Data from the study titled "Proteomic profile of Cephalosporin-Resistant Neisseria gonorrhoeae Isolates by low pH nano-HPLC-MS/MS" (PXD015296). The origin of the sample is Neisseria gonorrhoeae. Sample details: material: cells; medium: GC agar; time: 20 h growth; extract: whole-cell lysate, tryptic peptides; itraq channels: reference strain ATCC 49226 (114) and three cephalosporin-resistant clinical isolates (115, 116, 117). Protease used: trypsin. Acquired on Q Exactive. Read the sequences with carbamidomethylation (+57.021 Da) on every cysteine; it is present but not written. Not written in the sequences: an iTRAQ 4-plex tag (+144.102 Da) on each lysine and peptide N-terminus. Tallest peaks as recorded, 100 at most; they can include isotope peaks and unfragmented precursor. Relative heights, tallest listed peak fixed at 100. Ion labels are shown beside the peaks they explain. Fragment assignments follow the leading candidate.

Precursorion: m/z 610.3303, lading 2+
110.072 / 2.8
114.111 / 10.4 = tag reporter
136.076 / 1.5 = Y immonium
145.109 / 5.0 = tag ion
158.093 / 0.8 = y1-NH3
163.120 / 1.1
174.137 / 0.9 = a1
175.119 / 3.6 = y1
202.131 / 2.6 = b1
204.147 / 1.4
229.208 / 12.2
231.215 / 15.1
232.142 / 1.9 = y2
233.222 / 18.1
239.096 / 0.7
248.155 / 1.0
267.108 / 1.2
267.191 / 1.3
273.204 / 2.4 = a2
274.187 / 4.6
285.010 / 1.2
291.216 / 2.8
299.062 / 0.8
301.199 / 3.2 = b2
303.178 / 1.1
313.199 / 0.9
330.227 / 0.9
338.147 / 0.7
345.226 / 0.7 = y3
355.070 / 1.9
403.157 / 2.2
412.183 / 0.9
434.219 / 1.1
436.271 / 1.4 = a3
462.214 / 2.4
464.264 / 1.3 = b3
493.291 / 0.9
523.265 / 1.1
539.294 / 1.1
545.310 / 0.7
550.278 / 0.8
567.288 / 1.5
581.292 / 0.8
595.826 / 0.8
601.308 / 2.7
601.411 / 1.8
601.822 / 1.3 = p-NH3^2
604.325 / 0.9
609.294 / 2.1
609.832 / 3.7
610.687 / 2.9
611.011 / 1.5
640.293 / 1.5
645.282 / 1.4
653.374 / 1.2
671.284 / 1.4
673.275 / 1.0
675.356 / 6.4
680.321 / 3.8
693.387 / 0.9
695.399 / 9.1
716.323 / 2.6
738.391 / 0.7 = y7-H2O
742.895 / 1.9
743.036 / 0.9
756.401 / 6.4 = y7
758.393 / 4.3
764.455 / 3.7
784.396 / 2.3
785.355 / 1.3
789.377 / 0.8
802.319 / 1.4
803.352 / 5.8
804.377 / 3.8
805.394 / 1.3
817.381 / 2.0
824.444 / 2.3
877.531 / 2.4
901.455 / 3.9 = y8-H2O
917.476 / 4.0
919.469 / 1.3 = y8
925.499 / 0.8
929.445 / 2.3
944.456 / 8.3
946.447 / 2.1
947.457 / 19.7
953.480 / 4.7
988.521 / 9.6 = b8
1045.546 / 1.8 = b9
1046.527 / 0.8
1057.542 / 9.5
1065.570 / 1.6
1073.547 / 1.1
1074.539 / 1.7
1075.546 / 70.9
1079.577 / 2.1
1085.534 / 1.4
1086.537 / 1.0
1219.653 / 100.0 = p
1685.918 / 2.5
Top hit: GVYPQGEIGR
Certainty: 0.90
Precursor error: -1.5 ppm | Bonds covered: 6 of 9 | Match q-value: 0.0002 | Protein: Ribosomal RNA small subunit methyltransferase G (rsmG, Q5F5X7) | Protein's organism: Neisseria gonorrhoeae
Likely interfering peptide: MGEFAHEVR (2+, m/z 610.30): 274.187 y2, 462.214 b3, 680.321 b5, 758.393 y6, 817.381 b6, 944.456 y8